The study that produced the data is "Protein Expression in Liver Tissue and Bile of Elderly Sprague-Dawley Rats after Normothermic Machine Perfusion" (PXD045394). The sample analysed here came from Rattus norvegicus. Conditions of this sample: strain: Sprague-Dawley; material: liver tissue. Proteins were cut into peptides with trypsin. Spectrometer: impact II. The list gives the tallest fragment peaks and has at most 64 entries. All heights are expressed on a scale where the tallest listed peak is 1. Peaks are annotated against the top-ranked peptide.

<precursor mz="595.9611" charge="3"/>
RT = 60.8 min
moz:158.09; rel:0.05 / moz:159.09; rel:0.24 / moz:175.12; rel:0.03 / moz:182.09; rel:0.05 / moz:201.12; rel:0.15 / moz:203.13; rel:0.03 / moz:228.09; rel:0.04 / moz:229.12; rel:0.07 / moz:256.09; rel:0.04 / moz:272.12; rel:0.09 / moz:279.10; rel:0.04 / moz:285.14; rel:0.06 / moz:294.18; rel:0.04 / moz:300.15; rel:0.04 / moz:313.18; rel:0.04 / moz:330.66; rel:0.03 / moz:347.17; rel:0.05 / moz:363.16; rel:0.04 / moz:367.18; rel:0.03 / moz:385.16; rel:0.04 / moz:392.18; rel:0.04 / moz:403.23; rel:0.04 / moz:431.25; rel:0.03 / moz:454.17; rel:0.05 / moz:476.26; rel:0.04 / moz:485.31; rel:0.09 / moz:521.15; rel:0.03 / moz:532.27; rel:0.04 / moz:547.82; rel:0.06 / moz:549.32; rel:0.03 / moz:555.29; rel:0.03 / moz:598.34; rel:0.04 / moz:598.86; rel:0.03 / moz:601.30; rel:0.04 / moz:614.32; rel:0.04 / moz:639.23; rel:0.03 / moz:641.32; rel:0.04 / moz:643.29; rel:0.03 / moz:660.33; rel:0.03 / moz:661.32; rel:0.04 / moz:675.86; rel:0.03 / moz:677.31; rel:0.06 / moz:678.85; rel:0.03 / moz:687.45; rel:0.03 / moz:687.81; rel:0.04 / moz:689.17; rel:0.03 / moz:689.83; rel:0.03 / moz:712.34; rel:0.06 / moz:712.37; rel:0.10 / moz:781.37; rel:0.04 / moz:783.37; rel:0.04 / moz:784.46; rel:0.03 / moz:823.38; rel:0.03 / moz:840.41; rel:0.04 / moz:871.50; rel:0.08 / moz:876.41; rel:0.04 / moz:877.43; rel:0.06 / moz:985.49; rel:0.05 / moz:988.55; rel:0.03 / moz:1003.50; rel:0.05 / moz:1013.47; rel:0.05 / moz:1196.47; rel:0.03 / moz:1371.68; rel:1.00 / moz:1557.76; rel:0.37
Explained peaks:
  175.12 y1 +R
  403.23 y3 +VE
  532.27 y4 +E
  660.33 y5 +Q
  1371.68 y11
  1557.76 y12 +W
  229.12 b2 +DI
  1013.47 b8
  643.29 y5-NH3
  201.12 a2
  159.09 Imm-W
Ranking: {"DIWPTRDEIQEVER": 0.99}
PTMs: none; Precursor error: -4.4 ppm; Matched intensity: 47%; Source protein: Cytoplasmic aconitate hydratase (Aco1, Q63270); Organism: Rattus norvegicus; Precursor neutral mass: 1784.861 Da; Residues the ladder does not order: D1-I2, P4-E8, V12-E13